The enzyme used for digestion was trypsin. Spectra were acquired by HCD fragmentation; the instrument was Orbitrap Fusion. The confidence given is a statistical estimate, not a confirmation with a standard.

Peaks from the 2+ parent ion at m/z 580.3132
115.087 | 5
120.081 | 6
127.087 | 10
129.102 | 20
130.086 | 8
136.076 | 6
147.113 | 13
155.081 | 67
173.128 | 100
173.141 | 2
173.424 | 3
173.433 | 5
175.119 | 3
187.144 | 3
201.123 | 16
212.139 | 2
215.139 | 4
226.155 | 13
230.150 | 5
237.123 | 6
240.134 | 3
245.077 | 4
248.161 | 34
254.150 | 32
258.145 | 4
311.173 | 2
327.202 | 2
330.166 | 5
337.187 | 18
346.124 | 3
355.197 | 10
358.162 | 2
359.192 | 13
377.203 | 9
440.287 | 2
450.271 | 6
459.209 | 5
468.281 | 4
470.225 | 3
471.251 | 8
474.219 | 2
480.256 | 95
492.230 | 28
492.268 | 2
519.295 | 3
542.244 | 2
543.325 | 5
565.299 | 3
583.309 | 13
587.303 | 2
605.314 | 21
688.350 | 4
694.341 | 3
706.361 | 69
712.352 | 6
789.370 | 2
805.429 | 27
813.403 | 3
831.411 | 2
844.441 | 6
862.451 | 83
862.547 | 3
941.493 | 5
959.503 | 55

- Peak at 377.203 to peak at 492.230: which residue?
  A residue mass of 115.027, that of aspartate (D), matches the observed gap of 115.027.

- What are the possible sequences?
  SLPGVTIDETK (99%)

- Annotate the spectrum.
  int(PG-CO) at 127.087; y1-H2O at 129.102; y1-NH3 at 130.086; y1 at 147.113; int(PG) at 155.081; a2 at 173.128; int(TI-CO) at 187.144; b2 at 201.123; int(TI) at 215.139; y2-H2O at 230.150; int(GVT-H2O) at 240.134; int(DE) at 245.077; y2 at 248.161; int(PGV) at 254.150; int(GVT) at 258.145; a4 at 327.202; int(TID) at 330.166; b4-H2O at 337.187; int(DET) at 346.124; b4 at 355.197; int(IDE) at 358.162; y3-H2O at 359.192; y3 at 377.203; int(TIDE) at 459.209; int(PGVTI) at 468.281; y9-H2O++ at 471.251; y4-H2O at 474.219; y9++ at 480.256; y4 at 492.230; int(PGVTID) at 583.309; y5-H2O at 587.303; y5 at 605.314; y6-H2O at 688.350; y6 at 706.361; y7 at 805.429; y8-H2O at 844.441; y8 at 862.451; y9-H2O at 941.493; y9 at 959.503

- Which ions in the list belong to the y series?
  y1, y2, y3, y4, y5, y6, y7, y8 and y9.

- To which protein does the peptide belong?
  Dihydrolipoyl dehydrogenase (BVRB_3g059720, A0A0J8CTT4, Beta vulgaris), residues 191 to 201.

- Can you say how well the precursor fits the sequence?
  Error -1.2 ppm vs. calculated m/z 580.3139.